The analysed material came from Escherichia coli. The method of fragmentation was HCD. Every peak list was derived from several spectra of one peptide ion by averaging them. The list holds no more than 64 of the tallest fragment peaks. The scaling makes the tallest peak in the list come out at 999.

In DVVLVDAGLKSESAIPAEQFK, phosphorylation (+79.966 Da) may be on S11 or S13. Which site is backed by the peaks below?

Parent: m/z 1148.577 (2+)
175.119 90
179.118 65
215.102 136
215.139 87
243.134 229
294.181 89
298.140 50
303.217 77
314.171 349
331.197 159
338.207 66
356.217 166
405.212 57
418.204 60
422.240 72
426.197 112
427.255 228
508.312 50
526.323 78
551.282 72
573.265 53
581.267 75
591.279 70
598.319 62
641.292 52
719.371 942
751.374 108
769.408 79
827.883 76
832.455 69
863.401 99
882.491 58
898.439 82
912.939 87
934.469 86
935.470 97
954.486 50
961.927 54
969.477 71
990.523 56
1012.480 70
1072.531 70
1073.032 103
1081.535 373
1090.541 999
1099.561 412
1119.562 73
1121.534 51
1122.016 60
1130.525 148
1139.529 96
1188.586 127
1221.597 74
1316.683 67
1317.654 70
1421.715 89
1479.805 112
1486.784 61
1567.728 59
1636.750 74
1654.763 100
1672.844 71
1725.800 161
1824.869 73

The modification resides on S11; written in full, DVVLVDAGLKS[Phospho]ESAIPAEQFK. The evidence from y9 at 990.523 and y10 at 1119.562 fits S11 and not S13.

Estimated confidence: 98%
Identified fragments: b2 = 215.102; y2 = 294.181; int. PAE = 298.140; b3 = 314.171; y3-NH3 = 405.212; y3 = 422.240; int. PAEQ = 426.197; b4 = 427.255; b5-H2O = 508.312; b5 = 526.323; y4 = 551.282; int. PAEQF = 573.265; y6 = 719.371; b8 = 769.408; y7 = 832.455; b9 = 882.491; y9 = 990.523; y10 = 1119.562; y11-H3PO4 = 1188.586; y12-H3PO4 = 1316.683; b15-H3PO4 = 1479.805; y14-H3PO4 = 1486.784; y14-NH3 = 1567.728; y16-H3PO4 = 1672.844